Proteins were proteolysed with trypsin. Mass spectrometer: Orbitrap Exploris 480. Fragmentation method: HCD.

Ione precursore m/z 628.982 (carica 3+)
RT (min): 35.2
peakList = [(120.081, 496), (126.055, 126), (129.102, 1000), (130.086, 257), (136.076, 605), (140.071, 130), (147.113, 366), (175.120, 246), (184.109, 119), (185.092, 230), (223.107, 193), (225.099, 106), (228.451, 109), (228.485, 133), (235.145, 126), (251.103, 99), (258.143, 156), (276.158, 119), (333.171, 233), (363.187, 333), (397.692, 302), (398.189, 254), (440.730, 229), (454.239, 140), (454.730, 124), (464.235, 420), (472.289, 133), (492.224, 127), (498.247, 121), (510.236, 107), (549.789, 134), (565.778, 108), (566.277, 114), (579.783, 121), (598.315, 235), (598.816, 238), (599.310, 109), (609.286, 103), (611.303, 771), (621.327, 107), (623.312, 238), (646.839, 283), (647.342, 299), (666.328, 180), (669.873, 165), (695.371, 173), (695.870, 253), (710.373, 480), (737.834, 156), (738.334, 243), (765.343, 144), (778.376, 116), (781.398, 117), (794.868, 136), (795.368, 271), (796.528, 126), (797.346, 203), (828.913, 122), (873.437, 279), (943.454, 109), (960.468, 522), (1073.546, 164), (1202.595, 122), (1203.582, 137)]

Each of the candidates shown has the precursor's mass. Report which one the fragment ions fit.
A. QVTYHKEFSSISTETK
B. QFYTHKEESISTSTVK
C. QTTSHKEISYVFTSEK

Result: C, QTTSHKEISYVFTSEK. Number of matched b and y ions: 1 for A, 1 for B and 10 for C.

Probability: 99%
Assigned peaks: {"120.081": "imm F", "129.102": "y1-H2O", "130.086": "y1-NH3", "136.076": "imm Y", "147.113": "y1", "223.107": "int SY-CO", "225.099": "int SH", "251.103": "int SY", "258.143": "y2-H2O", "276.158": "y2", "333.171": "b6-H2O^2+", "363.187": "y3", "397.692": "b7-H2O^2+", "398.189": "b7-NH3^2+", "454.239": "b8-H2O^2+", "454.730": "b8-NH3^2+", "464.235": "y4", "498.247": "b9-NH3^2+", "611.303": "y5", "623.312": "precursor-NH3^3+", "666.328": "b6-NH3", "710.373": "y6", "795.368": "b7-NH3", "873.437": "y7", "960.468": "y8", "1073.546": "y9", "1202.595": "y10"}